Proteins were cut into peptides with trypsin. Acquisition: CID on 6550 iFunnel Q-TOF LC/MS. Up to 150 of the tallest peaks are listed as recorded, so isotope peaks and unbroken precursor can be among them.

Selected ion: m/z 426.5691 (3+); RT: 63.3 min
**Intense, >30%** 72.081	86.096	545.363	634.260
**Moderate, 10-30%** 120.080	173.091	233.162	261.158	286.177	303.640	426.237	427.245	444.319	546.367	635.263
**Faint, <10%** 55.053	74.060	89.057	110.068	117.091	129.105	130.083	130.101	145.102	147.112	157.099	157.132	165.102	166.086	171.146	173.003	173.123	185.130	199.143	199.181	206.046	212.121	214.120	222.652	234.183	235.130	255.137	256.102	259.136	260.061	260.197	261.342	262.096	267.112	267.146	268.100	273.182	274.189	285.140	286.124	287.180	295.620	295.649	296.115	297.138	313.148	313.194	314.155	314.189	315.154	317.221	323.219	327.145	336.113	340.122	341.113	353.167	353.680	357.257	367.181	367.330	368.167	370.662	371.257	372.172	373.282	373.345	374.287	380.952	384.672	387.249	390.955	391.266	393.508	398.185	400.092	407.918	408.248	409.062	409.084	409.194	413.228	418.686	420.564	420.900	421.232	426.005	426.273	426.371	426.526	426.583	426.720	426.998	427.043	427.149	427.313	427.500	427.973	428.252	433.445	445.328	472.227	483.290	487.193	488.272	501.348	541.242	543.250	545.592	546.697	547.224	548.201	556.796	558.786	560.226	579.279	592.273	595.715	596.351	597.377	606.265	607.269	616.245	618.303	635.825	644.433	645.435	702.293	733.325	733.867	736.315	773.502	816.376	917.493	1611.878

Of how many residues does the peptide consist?
11 residues.

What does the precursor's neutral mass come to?
From (m/z − 1.00728) × 3 we get 1276.685 Da.

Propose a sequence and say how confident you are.
  FHSDFVTAIIK - 99%

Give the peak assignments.
immonium V (72.08), y5 (545.36), b5 (634.26), immonium L/I (86.10), immonium F (120.08), int(TA) (173.09), y4 (444.32), b5 13C (635.26), y5 13C (546.37), int(TAI) (286.18), y1++ (74.06), parent-NH3+++ (420.90), y3 (373.28), parent-NH3+++ 13C (421.23), y2 (260.20), y1 (147.11), parent-H2O+++ (420.56), y5++ (273.18), b6 (733.33), b4 (487.19), int(HSD) (340.12), int(AI-CO) (157.13), y9-H2O++ (488.27), y6 (644.43), b2 (285.14), a5 (606.27), y7-H2O++ (387.25), b7-H2O (816.38), immonium H (110.07), int(AI) (185.13), int(TAI) 13C (287.18), y3 13C (374.29), b5-H2O (616.25), y7-H2O (773.50), b3 (372.17)

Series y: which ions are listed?
y1, y2, y3, y4, y5 and y6.

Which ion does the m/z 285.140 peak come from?
At m/z 285.140: b2, corresponding to the first 2 residues (FH), charge 1+.